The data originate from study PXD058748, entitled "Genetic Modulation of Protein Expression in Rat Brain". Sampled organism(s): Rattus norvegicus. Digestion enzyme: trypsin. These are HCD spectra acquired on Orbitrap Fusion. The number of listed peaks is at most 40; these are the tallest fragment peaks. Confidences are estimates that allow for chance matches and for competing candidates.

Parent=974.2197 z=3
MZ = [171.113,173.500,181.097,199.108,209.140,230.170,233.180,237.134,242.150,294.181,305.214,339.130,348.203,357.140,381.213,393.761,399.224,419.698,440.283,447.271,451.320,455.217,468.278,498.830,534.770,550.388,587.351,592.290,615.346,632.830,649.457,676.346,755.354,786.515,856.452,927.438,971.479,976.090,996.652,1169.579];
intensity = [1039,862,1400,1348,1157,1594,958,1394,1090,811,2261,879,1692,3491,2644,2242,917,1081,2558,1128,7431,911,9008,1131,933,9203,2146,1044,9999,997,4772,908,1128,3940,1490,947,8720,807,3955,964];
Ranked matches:
#1 (tmtpro)-YFPGSDPTLSVLQNTPIHVVK(tmtpro) | 0.99
PTMs: a TMTpro tag on the N-terminus and a TMTpro tag on K21; Monoisotopic mass: 2919.6355 Da; Error: +0.6 ppm; Bond coverage: 10 of 20; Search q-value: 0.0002; From protein: Sacsin (Sacs, D4A1D3); Location: 2943-2963; Species: Rattus norvegicus; Precursor neutral mass: 2919.637 Da; Order not shown by the fragments: P3-S5, P7-T8, L9-T15, P16-I17
Annotated peaks:
171.113,int. PT-CO
181.097,int. PT-H2O
199.108,int. PT
209.140,int. HV-CO
237.134,int. HV
242.150,int. LQ
305.214,intact tag
348.203,int. PIH
357.140,int. PGSD
393.761,y(4)^2
399.224,int. PTLS
440.283,a(1)
447.271,int. PIHV
451.320,y(1)
468.278,b(1)
498.830,y(6)^2
550.388,y(2)
587.351,a(2)
615.346,b(2)
649.457,y(3)
786.515,y(4)
856.452,b(5)
971.479,b(6)
996.652,y(6)
1169.579,b(8)